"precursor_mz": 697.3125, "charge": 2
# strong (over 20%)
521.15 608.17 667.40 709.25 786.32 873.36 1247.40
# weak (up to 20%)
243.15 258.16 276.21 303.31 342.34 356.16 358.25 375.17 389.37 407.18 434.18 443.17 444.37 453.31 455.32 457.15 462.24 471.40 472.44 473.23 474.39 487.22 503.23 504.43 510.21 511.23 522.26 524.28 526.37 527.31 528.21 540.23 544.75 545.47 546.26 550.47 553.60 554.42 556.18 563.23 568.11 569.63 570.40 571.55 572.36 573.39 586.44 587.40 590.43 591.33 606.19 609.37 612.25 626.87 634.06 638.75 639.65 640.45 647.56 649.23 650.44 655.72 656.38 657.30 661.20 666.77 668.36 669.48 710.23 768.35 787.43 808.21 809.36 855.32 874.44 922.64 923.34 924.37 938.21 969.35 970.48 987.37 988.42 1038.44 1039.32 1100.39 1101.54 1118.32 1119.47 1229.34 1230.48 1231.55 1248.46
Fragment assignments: 276.21 y2 +EQ, 407.18 y3 +M, 521.15 y4 +N, 608.17 y5 +S, 709.25 y6 +T, 808.21 y7 +V, 923.34 y8 +D, 1038.44 y9 +D, 243.15 b2 +LE, 356.16 b3 +L, 471.40 b4 +D, 586.44 b5 +D, 786.32 b7 +VT, 873.36 b8 +S, 987.37 b9 +N, 1118.32 b10 +M, 1247.40 b11 +E, 258.16 y2-H2O, 503.23 y4-H2O, 568.11 b5-H2O, 667.40 b6-H2O, 768.35 b7-H2O, 855.32 b8-H2O, 969.35 b9-H2O, 1100.39 b10-H2O, 1229.34 b11-H2O, 443.17 a4, 657.30 a6, 472.44 b4 M+1, 522.26 y4 M+1, 587.40 b5 M+1, 668.36 b6-H2O M+1, 710.23 y6 M+1, 787.43 b7 M+1, 809.36 y7 M+1, 874.44 b8 M+1, 924.37 y8 M+1, 988.42 b9 M+1, 1039.32 y9 M+1, 1119.47 b10 M+1, 1248.46 b11 M+1
Hits:
1. LELDDVTSNMEQ	confident, 99%
Modifications: none
Calculated mass: 1392.6079 Da
Mass error: +1.8 ppm
Intensity explained: 70%
Observed mass: 1392.610 Da
Specificity: one end was not made by the enzyme
Stretches of unproven order: L1-E2

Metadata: Material from Mus musculus was analysed. Peptides were generated by digestion with trypsin. The mass spectrometer used was LTQ Orbitrap Discovery, with CID as the fragmentation method. Fragment masses are of low resolution, good to about 0.5 m/z.